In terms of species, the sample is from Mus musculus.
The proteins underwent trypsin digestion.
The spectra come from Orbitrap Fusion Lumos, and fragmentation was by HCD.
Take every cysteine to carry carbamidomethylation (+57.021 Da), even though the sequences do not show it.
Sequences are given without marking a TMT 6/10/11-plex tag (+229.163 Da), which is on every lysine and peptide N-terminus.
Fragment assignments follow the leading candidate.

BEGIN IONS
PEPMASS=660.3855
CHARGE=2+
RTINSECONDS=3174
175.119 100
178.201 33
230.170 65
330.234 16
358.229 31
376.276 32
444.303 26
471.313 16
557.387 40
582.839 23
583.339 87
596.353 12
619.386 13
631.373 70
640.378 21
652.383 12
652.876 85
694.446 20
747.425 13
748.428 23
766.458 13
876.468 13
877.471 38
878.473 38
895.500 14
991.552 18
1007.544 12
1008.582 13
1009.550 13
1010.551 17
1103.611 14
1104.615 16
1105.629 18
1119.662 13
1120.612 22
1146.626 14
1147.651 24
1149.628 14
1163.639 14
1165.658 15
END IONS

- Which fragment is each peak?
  [(175.119, "y1"), (230.170, "cleaved tag"), (330.234, "a1"), (358.229, "b1"), (444.303, "y3"), (471.313, "b2"), (747.425, "b4"), (876.468, "b5")]

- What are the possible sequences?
  QLFEELRR (firm, 98%)

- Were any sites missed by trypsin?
  1, C-terminal to R7.